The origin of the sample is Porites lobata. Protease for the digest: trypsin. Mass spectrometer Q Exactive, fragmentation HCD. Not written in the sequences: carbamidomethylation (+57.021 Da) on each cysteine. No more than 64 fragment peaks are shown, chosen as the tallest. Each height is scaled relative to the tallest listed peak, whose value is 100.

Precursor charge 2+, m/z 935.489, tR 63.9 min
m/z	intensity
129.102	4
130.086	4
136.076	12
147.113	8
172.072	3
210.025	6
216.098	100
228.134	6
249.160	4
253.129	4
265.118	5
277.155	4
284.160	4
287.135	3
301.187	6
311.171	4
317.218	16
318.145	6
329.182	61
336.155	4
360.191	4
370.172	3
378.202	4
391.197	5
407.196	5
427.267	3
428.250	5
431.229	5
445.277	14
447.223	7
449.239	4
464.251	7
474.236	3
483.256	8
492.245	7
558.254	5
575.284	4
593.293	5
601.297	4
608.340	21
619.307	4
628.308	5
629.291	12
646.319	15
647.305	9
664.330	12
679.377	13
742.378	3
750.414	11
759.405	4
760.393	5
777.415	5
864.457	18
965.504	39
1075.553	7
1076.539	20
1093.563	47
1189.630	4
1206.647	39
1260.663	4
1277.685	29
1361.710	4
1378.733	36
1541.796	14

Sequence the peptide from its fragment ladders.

With m/z 935.489 and charge 2+, the precursor has a neutral mass of 1868.963 Da.

The y-ion series, read from the C-terminus, with a start of 19.018 (water plus a proton):
y1 147.113: +128.095 = K
y3 317.218: +170.105 = possibly A + V, or G + L/I
y4 445.277: +128.059 = Q
y5 608.340: +163.063 = Y
y6 679.377: +71.037 = A
y7 750.414: +71.037 = A
y8 864.457: +114.043 = N
y9 965.504: +101.047 = T
y10 1093.563: +128.059 = Q
y11 1206.647: +113.084 = L/I
y12 1277.685: +71.038 = A
y13 1378.733: +101.048 = T
y14 1541.796: +163.063 = Y
MH+ minus the last y ion: 328.17 = a stretch of undetermined residues

The b-ion series, read from the N-terminus, with a start of 1.007 (one proton):
b2 216.098: +215.091 = possibly N + T, or Q + S
b3 329.182: +113.084 = L/I
b4 492.245: +163.063 = Y
b5 593.293: +101.048 = T
b6 664.330: +71.037 = A
b7 777.415: +113.085 = L/I

These steps get as far as <gap 215.091>LYTALQTNAAYQ<gap 170.105>K, leaving the gaps open. Any L could be I.

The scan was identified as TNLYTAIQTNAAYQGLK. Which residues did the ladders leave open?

- TN: calculated 215.091, observed 215.091
- GL: calculated 170.106, observed 170.105
Total: 1868.963 Da calculated, 1868.963 Da from the precursor.

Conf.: firm, 99%
Annotation: 129.102 y1-H2O; 130.086 y1-NH3; 136.076 Y immonium; 147.113 y1; 216.098 b2; 228.134 internal-NL; 249.160 internal-LY-CO; 265.118 internal-YT; 277.155 internal-LY; 287.135 internal-TNA; 301.187 a3; 311.171 b3-H2O; 317.218 y3; 318.145 internal-YTA-H2O; 329.182 b3; 336.155 internal-YTA; 360.191 internal-LYT-H2O; 378.202 internal-LYT; 391.197 internal-NLY; 427.267 y4-H2O; 428.250 y4-NH3; 445.277 y4; 449.239 internal-LYTA; 464.251 a4; 474.236 b4-H2O; 483.256 y9++; 492.245 b4; 575.284 b5-H2O; 593.293 b5; 608.340 y5; 646.319 b6-H2O; 647.305 b6-NH3; 664.330 b6; 679.377 y6; 750.414 y7; 759.405 b7-H2O; 760.393 b7-NH3; 777.415 b7; 864.457 y8; 965.504 y9; 1075.553 y10-H2O; 1076.539 y10-NH3; 1093.563 y10; 1189.630 y11-NH3; 1206.647 y11; 1260.663 y12-NH3; 1277.685 y12; 1361.710 y13-NH3; 1378.733 y13; 1541.796 y14